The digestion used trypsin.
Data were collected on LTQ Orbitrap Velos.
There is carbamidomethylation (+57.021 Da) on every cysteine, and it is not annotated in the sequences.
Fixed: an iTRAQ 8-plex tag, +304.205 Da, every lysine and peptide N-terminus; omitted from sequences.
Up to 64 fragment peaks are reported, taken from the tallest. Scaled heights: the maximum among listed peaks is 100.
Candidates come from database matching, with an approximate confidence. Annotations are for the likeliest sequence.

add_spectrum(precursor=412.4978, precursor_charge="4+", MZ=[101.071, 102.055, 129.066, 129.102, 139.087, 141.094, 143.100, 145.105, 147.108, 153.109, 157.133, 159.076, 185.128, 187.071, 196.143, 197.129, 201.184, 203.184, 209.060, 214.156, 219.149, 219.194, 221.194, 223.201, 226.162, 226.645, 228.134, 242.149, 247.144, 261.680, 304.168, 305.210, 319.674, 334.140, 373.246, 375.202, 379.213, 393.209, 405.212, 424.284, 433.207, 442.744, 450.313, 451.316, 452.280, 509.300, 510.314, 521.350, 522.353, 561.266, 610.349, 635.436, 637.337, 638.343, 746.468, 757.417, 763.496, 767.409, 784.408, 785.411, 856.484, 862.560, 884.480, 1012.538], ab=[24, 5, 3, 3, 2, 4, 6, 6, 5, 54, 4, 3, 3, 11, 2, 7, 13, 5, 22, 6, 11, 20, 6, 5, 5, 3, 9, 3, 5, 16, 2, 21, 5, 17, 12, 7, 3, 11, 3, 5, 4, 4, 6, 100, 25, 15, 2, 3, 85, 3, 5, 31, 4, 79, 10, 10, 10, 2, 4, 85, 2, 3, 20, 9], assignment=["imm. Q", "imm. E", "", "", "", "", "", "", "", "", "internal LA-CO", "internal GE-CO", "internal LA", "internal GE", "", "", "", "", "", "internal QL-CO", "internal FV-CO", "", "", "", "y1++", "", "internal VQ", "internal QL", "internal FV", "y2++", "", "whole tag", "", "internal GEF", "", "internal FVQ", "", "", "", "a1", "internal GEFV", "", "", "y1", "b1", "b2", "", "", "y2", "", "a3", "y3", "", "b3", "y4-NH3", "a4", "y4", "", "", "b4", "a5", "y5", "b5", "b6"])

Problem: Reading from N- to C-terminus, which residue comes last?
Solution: K, that is, lysine.

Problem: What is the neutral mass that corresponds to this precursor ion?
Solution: 1645.962 Da [(m/z − 1.00728) × 4].

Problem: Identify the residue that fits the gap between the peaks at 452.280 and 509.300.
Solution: Taking the difference yields 57.020, in agreement with glycine (G), residue mass 57.021.

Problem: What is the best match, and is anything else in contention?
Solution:
  FGEFVQLAK 0.99

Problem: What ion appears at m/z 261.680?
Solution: The m/z 261.680 peak is y2++, meaning the last 2 residues (AK), charge 2+.

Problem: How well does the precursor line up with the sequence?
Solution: Against the calculated m/z of 412.4986, the error is -1.9 ppm.

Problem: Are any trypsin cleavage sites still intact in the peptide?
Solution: No site was missed.